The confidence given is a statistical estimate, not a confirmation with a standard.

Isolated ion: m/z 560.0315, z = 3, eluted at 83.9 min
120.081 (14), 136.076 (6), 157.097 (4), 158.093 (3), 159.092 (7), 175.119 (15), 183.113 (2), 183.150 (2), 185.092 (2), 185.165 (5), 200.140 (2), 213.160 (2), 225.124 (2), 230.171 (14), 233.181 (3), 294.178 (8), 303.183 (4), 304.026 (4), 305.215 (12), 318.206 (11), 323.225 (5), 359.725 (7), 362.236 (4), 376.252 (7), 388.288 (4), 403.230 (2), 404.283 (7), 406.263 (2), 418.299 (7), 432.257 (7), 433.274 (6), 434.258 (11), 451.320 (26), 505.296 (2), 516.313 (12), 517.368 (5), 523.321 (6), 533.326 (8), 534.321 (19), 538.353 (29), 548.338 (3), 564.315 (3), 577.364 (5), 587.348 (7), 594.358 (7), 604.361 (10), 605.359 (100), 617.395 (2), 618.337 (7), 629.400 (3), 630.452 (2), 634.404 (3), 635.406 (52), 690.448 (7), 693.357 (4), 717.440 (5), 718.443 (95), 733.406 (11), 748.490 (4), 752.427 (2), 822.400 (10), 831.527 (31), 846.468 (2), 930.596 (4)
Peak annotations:
605.36 → b4
718.44 → b5
635.41 → y3
831.53 → b6
538.35 → y2
451.32 → y1
534.32 → b3
516.31 → b3-H2O
305.22 → whole tag
318.21 → y3^2
690.45 → a5
587.35 → b4-H2O
433.27 → b2
185.17 → int LV-CO
577.36 → a4
748.49 → y4
362.24 → b1
157.10 → int PS-CO
930.60 → b7
213.16 → int LV
185.09 → int PS
617.40 → y3-H2O
Candidates, best first:
#1 [+304.2071]-GATAILVLPSK[+304.2071] | 99%
Modified residues: a TMTpro tag on the N-terminus and a TMTpro tag on K11; Elemental formula: C65[13C]14H138N14[15N]4O20; Calculated monoisotopic mass: 1677.0686 Da; Error: +2.4 ppm; Intensity explained: 65%; Backbone bonds with an ion: 10 of 10; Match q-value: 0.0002; Protein match: Long-chain fatty acid transport protein 5 (Slc27a5, Q9ES38); Protein's organism: Rattus norvegicus; Observed mass: 1677.073 Da; Residues the ladder does not order: none
Probably co-isolated: [+304.2071]-EVAEVNLWGTVR, charge 3, m/z 559.65; its peaks: y1 175.12, y4 432.26, b2 533.33, b3 604.36, y5 618.34, b4 733.41

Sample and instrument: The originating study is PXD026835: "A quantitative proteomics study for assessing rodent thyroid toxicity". The sample under study is from Rattus norvegicus. Protein cleavage by trypsin. The measurements used Q Exactive HF as the mass spectrometer and HCD for fragmentation.